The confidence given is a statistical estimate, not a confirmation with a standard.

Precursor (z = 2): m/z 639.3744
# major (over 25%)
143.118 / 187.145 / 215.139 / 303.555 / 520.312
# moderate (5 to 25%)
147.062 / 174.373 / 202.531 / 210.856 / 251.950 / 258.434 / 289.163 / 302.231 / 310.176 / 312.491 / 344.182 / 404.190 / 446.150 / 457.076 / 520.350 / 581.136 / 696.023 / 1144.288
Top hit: TLEITSIPLYK
Probability: 0.75
Neutral mass: 1276.734 Da
Peak labels: 187.145 is a2, 215.139 is b2, 310.176 is y2, 344.182 is b3, 520.312 is y4

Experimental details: The origin of the sample is Equus caballus. Sample conditions: material: dentin. The proteins were cleaved with trypsin. Spectra from Q Exactive HF.